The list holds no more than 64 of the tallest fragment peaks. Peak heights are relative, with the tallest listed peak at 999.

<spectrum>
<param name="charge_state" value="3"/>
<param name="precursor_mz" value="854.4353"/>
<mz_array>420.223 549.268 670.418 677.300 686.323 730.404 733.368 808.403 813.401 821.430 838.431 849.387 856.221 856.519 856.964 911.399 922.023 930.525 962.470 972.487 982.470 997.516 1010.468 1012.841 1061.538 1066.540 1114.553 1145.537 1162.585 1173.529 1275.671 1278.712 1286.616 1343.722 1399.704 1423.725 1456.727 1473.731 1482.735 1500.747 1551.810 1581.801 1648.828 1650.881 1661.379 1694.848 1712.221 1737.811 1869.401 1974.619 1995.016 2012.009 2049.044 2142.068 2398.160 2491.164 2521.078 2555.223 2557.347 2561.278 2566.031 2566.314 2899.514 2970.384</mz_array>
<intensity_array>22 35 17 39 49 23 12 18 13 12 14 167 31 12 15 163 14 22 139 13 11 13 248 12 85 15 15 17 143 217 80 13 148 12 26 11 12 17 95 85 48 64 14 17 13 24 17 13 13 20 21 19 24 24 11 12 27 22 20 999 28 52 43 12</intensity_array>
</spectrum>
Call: RQNYDYAVYLLTVLYHESWK
Certainty: confident, 99%
PTMs: none
Chemical formula: C121H173N29O33
Calculated mass: 2560.2751 Da
Error: +3.5 ppm
Share of listed intensity explained: 81%
Backbone bonds with an ion: 12 of 19
Neutral mass: 2560.284 Da
Stretches of unproven order: R1-D5, Y6-A7, S18-K20
Identified fragments:
420.223  y3
549.268  y4
677.300  b5
686.323  y5
849.387  y6
911.399  b7
962.470  y7
982.470  a8
1010.468  b8
1061.538  y8
1145.537  a9
1162.585  y9
1173.529  b9
1275.671  y10
1286.616  b10
1399.704  b11
1482.735  b12-H2O
1500.747  b12
1551.810  y12
1581.801  b13-H2O
1650.881  y13
1995.016  b16-H2O
2142.068  b17
2398.160  b19-NH3
2561.278  p

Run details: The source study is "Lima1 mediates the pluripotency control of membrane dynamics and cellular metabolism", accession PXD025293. The sample analysed here came from Mus musculus. Conditions of this sample: treatment: proximity-dependent biotinylation of Lima1 interactors; extract: anti-biotin antibody enrichment of biotinylated peptides. The digesting enzyme was trypsin. Data were collected on timsTOF Pro. Processing: isotope clusters collapsed and converted to charge 1; other peaks left as measured.